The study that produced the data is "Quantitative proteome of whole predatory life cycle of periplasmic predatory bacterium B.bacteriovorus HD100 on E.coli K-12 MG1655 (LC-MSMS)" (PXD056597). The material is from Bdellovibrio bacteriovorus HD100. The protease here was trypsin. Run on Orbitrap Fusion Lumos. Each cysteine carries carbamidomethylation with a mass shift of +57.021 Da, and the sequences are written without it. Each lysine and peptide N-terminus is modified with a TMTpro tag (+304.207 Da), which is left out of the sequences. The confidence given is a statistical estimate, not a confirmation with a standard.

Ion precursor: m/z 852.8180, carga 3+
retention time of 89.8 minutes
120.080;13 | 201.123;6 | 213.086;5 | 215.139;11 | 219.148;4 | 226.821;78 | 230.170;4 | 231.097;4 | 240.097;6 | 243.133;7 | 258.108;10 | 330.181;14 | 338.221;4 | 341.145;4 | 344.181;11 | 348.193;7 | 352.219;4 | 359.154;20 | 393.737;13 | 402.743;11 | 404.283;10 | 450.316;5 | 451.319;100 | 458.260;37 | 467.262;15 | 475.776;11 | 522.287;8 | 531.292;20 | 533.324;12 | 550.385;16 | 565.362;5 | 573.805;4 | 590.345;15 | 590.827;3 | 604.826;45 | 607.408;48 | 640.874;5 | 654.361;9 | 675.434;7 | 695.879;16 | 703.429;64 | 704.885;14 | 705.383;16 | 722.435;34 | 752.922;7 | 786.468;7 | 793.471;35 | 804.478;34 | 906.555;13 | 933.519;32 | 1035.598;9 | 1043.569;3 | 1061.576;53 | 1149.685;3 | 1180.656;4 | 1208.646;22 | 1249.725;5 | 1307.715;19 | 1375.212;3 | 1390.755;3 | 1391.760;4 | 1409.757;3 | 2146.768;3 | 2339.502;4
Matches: {"VEGITEQFVTLEIADGVK": "99%"}
Elemental formula: C103[13C]14H192N22[15N]4O36 | Calculated mass: 2555.4344 Da | Error: -0.9 ppm | Backbone bonds with an ion: 16 of 17 | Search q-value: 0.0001 | Source protein: Sec translocon accessory complex subunit YajC (yajC, Q6MKZ1) | Residues: 79-96 | Protein's organism: Bdellovibrio bacteriovorus | Neutral mass: 2555.432 Da
Ions assigned:
120.080	Imm-F
201.123	int. VT
213.086	int. TE-H2O
215.139	int. IT
231.097	int. TE
240.097	int. EQ-H2O
243.133	int. LE
258.108	int. EQ
330.181	int. FVT-H2O
341.145	int. TEQ-H2O
344.181	int. ITE
348.193	int. FVT
359.154	int. TEQ
404.283	b1
451.319	y1
533.324	b2
550.385	y2
590.345	b3
607.408	y3
675.434	a4
703.429	b4
722.435	y4
786.468	b5-H2O
793.471	y5
804.478	b5
906.555	y6
933.519	b6
1035.598	y7
1043.569	b7-H2O
1061.576	b7
1180.656	a8
1208.646	b8
1249.725	y9
1307.715	b9
1390.755	b10-H2O
1391.760	b10-H2O isotope